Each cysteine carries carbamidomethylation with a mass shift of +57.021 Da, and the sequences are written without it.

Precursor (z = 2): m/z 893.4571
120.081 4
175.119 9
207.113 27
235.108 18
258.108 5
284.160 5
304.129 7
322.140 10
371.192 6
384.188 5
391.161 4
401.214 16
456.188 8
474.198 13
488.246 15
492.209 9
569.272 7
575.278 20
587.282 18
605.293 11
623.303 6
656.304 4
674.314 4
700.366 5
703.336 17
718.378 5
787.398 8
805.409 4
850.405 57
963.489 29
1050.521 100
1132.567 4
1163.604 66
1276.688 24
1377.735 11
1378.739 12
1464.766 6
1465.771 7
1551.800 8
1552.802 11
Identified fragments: [(120.081, "imm(F)"), (175.119, "y1"), (207.113, "a2"), (235.108, "b2"), (304.129, "b3-H2O"), (322.140, "b3"), (384.188, "y3-NH3"), (391.161, "b4-H2O"), (401.214, "y3"), (488.246, "y4"), (492.209, "b5-H2O"), (575.278, "y5"), (605.293, "b6-H2O"), (623.303, "b6"), (703.336, "y6"), (718.378, "b7-H2O"), (805.409, "b8-H2O"), (850.405, "y7"), (963.489, "y8"), (1050.521, "y9"), (1163.604, "y10"), (1276.688, "y11"), (1377.735, "y12"), (1378.739, "y12 M+1"), (1464.766, "y13"), (1465.771, "y13 M+1"), (1551.800, "y14"), (1552.802, "y14 M+1")]
Interpretation: SFSSTLLSIFQSSPER [tentative, 50%]; else SFSSTLLSLFQSSPER [tentative, 50%]
These differ only by I and L, which have the same mass.
Precursor neutral mass: 1784.900 Da

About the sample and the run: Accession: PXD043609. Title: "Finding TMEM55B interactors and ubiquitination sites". Material from Homo sapiens was analysed. Sample conditions: strain: U2OS; material: cells; genotype: overexpression of TMEM55B-GFP; extract: GFP immunoprecipitation, gel bands. Digest: trypsin. Fragmentation by HCD; spectra measured on Orbitrap Fusion Lumos.